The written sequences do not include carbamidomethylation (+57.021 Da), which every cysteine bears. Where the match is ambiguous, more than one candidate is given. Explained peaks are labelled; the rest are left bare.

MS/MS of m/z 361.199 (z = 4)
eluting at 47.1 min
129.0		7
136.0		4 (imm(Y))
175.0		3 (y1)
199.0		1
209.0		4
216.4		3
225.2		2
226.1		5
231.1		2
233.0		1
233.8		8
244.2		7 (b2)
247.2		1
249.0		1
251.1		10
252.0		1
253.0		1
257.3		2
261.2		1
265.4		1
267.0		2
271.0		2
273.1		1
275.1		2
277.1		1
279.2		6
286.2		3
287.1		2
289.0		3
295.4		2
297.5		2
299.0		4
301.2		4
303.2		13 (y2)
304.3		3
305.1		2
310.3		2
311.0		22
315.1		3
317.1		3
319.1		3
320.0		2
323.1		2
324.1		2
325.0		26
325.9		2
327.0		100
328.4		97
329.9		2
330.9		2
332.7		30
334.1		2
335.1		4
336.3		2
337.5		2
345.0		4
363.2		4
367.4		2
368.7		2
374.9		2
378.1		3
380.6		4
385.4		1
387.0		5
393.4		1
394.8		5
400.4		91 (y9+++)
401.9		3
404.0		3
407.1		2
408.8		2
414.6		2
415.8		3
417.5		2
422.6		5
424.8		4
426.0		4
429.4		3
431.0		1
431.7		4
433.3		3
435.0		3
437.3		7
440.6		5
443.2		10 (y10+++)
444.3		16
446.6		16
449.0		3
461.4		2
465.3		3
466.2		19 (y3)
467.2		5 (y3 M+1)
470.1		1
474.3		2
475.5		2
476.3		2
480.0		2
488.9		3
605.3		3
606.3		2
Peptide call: DKLRGFMKYQR
Chance of being right: 0.99
Elemental formula: C64H104N20O16S
Explained intensity: 22%
Bonds covered: 5 of 10
Protein: Glutamate synthase [NADH] (glt1, Q9C102)
Position in protein: 1612-1622
Specificity: one end was not made by the enzyme

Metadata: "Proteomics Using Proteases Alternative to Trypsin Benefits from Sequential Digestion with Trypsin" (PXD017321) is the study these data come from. The sample was prepared from Schizosaccharomyces pombe OY26. Sample details: strain: oy26; material: whole cell lysate; extract: in-gel digest with AspN. Proteins were proteolysed with Asp-N. The instrument was LTQ Orbitrap Elite, and the fragmentation method was CID. MS2 resolution: low (0.5 m/z tolerance).